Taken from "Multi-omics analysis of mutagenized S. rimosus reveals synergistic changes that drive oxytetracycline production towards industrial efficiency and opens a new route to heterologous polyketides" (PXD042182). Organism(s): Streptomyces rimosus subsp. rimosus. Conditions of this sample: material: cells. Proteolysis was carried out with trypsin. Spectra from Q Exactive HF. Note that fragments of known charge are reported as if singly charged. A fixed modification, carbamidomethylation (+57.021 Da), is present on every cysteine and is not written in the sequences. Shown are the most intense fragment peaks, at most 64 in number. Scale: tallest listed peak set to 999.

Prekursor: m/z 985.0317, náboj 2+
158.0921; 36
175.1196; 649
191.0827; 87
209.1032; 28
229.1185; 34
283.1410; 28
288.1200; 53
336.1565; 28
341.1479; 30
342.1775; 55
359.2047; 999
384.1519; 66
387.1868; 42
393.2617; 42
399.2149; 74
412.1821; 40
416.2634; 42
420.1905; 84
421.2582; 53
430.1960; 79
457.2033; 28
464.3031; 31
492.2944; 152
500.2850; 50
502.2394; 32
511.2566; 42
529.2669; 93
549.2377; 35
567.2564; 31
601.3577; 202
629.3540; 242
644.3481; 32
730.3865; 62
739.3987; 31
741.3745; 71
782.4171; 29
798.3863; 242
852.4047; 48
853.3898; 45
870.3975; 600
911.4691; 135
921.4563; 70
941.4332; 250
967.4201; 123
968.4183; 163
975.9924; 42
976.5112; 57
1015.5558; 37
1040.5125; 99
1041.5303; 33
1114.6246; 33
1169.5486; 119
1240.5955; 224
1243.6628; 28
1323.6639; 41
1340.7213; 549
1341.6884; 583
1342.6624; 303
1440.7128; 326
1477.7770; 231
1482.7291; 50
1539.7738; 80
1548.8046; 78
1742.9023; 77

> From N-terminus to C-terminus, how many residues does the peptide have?
It contains 19 residues.

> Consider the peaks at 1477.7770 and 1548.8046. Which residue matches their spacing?
The residue mass of alanine (A) is 71.0371, which matches the gap of 71.0276.

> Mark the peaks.
175.1196 is y1 +R | 416.2634 is y4 +AVA | 1015.5558 is y10 | 1114.6246 is y11 +V | 1243.6628 is y12 +E | 1340.7213 is y13 +P | 1477.7770 is y14 +H | 739.3987 is y14²⁺ | 1548.8046 is y15 +A | 1742.9023 is y17 +GH | 421.2582 is b4 | 492.2944 is b5 +A | 629.3540 is b6 +H | 158.0921 is y1-NH3 | 730.3865 is y14-H2O²⁺ | 393.2617 is a4 | 464.3031 is a5 | 601.3577 is a6

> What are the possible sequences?
ILGHAHPEVTAAVQEAVAR (99%)